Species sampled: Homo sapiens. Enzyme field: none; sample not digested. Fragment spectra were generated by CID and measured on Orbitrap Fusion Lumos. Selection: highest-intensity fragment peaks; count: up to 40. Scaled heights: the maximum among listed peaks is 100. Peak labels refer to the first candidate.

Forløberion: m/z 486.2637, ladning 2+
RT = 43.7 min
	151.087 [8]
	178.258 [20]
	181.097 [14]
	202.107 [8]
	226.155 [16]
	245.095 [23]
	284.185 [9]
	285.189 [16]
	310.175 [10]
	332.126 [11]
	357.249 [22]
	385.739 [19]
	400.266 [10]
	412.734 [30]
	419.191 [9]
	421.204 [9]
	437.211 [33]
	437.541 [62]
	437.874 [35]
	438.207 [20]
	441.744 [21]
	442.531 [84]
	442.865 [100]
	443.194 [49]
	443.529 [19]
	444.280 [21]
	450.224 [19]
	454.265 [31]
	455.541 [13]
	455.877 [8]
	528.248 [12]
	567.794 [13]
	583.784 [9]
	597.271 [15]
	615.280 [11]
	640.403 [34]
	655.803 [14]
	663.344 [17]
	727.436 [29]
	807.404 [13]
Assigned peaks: 357.25 = y3 +PKL, 444.28 = y4 +S, 640.40 = y6 +PV, 727.44 = y7 +S, 245.10 = b2 +M(ox)P, 332.13 = b3 +S, 528.25 = b5 +PV, 615.28 = b6 +S, 181.10 = b2-CH4SO, 597.27 = b6-H2O, 454.27 = p-CH4SO^2+
Putative peptide: M(ox)PSPVSPKL
Estimated confidence: near certain
Alternative assignments: none close
Formula: C43H74N10O13S; Explained intensity: 24%; Order taken from the database: M1-P2, P4-V5, P7-L9